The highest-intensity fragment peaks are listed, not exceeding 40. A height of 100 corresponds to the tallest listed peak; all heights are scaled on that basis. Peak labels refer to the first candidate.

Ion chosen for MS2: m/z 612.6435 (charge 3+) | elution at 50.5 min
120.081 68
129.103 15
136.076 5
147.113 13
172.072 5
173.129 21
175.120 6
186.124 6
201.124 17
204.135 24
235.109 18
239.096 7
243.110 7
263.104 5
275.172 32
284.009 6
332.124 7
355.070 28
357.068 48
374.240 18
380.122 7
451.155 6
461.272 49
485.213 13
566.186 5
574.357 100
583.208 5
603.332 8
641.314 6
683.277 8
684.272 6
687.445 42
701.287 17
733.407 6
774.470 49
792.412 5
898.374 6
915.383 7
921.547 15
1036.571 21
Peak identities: 147.113 [y1]; 204.135 [y2]; 275.172 [y3]; 374.240 [y4]; 461.272 [y5]; 574.357 [y6]; 687.445 [y7]; 774.470 [y8]; 921.547 [y9]; 1036.571 [y10]; 172.072 [b2]; 485.213 [b5]; 701.287 [b7]; 915.383 [b9]; 129.103 [y1-18]; 186.124 [y2-18]; 583.208 [b6-17]; 683.277 [b7-18]; 173.129 [internal TV-28]; 201.124 [internal TV]; 235.109 [internal FS]; 243.110 [internal NQ]; 263.104 [internal DF]; 120.081 [imm F]
Proposed peptide: GNNQADTVDFSIISVAGK (confidence 99%)
Backbone bonds with an ion: 13 of 17; Organism: Homo sapiens; Neutral mass: 1834.909 Da

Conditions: Taxon: Homo sapiens. For digestion, trypsin was used. Ion dissociation was performed by HCD.